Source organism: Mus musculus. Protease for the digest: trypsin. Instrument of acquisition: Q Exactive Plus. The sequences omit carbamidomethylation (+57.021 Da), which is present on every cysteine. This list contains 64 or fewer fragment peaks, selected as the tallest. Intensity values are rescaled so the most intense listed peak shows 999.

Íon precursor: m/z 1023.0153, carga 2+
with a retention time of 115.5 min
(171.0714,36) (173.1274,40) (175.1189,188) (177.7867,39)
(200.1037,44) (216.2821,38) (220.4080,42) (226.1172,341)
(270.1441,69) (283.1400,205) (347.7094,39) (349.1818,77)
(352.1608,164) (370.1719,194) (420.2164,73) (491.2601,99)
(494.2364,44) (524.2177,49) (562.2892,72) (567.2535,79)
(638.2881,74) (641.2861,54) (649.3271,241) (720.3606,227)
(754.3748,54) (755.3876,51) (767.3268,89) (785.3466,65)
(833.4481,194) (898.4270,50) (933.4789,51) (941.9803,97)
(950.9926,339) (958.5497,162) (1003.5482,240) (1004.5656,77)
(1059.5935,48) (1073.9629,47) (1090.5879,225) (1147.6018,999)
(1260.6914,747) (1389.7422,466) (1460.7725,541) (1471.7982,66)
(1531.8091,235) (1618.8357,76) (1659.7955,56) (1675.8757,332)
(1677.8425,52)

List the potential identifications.
- GSPQGSAAELGSGLLASAAASSR - 0.99

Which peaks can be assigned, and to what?
1147.6018 y13 | 1260.6914 y14 | 1460.7725 y16 | 1389.7422 y15 | 226.1172 int. PQ | 950.9926 y21²⁺ | 1675.8757 y19 | 649.3271 y7 | 1003.5482 y11 | 1531.8091 y17 | 720.3606 y8 | 1090.5879 y12 | 283.1400 int. PQG | 370.1719 b4 | 833.4481 y9 | 175.1189 y1 | 352.1608 b4-H2O | 491.2601 y5 | 941.9803 y21-H2O²⁺ | 767.3268 b9-H2O | 567.2535 b7-H2O | 349.1818 y3 | 1618.8357 y18 | 638.2881 b8-H2O | 420.2164 y4 | 562.2892 y6 | 785.3466 b9 | 898.4270 b10

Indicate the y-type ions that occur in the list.
y1, y3, y4, y5, y6, y7, y8, y9, y11, y12, y13, y14, y15, y16, y17, y18, y19 and y21.

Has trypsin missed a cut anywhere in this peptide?
No missed sites.

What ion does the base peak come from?
m/z 1147.6018: y13, the last 13 residues (GSGLLASAAASSR), charge 1+.